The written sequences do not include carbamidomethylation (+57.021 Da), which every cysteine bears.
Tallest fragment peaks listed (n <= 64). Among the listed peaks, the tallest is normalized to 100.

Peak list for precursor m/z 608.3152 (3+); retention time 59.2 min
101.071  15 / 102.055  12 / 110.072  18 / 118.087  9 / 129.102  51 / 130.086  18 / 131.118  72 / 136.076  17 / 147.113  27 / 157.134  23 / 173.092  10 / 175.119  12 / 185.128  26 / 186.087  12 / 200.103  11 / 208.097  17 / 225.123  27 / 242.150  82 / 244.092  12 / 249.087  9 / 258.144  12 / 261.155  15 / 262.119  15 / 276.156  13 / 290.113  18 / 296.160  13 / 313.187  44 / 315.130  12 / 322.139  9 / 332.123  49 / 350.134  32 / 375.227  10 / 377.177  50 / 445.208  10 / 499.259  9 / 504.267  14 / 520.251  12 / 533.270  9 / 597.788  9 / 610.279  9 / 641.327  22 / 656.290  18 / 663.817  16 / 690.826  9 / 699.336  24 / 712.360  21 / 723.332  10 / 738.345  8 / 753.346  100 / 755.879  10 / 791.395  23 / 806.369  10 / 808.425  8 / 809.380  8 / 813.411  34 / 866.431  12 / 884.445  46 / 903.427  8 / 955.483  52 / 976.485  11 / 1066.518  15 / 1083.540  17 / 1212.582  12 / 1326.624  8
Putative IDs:
1. LQALANEQAATAHEVEK: almost certain
Modifications: none
Molecular formula: C77H127N23O28
Monoisotopic mass: 1821.9221 Da
Backbone bonds with an ion: 15 of 16
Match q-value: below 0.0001
Species: Mus musculus
Labelled peaks:
| m/z | ion |
|---|---|
| 242.15 | b2 |
| 955.48 | y9 |
| 129.10 | y1-H2O |
| 884.45 | y8 |
| 313.19 | b3 |
| 813.41 | y7 |
| 147.11 | y1 |
| 225.12 | b2-NH3 |
| 185.13 | AL internal |
| 699.34 | y13++ |
| 157.13 | AL-CO internal |
| 791.40 | y15++ |
| 641.33 | y5 |
| 712.36 | y6 |
| 130.09 | y1-NH3 |
| 110.07 | immonium H |
| 1083.54 | y10 |
| 663.82 | y12++ |
| 101.07 | immonium Q |
| 1066.52 | y10-NH3 |
| 504.27 | y4 |
| 276.16 | y2 |
| 296.16 | b3-NH3 |
| 866.43 | y8-H2O |
| 258.14 | y2-H2O |
| 102.06 | immonium E |
| 315.13 | ANE internal |
| 186.09 | AN internal |
| 244.09 | NE internal |
| 1212.58 | y11 |
| 200.10 | QA internal |
| 755.88 | y14++ |
| 375.23 | y3 |
| 173.09 | AT internal |
| 690.83 | y13-NH3++ |
| 597.79 | y11-H2O++ |
| 533.27 | y10-H2O++ |
| 1326.62 | y12 |

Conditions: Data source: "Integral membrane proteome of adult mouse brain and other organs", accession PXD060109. The sample originates from Mus musculus. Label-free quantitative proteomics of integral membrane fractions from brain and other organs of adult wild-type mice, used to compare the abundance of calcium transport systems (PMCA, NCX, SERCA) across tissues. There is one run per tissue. Experimental condition: genotype: wild type; material: skeletal muscle; extract: integral membrane fraction (carbonate-extracted); time: adult. The sample was digested using trypsin.